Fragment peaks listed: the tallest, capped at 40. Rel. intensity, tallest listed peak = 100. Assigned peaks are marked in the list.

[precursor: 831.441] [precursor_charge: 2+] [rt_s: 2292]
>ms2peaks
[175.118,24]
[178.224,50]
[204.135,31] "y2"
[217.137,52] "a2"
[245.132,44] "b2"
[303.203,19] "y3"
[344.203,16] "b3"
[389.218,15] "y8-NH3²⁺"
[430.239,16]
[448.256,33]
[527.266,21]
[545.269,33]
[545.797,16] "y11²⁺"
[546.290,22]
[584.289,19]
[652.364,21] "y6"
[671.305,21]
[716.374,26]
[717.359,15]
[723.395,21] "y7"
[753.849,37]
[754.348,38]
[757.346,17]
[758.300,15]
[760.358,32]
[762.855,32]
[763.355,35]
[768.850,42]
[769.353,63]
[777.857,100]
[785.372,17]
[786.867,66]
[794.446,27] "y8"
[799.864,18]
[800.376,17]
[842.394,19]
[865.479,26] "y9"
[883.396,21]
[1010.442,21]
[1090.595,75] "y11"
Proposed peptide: MLVNNPQAAASYVVGK, probability 0.99
PTMs: none
Monoisotopic mass: 1660.8607 Da
Share of listed intensity explained: 30%
Source protein: Uncharacterized protein (I4F81_003209, A0ACC3BSD0)
Observed mass: 1660.867 Da
Residues the ladder does not order: M1-L2, P6-Q7, S11-V13, G15-K16

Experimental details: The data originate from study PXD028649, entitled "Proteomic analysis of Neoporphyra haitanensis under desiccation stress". Species sampled: Pyropia haitanensis. The study asks how the intertidal red alga Neoporphyra haitanensis responds at the protein level to desiccation and rehydration cycling. Thalli were air-dried to set relative water contents and then rehydrated. These runs compare fully hydrated thalli with thalli dried to 5% relative water content, using label-free proteomics. Experimental condition: material: thalli; treatment: desiccation to 5% relative water content. The protease used was trypsin. MS2 spectra: HCD, acquired on Orbitrap Fusion Lumos.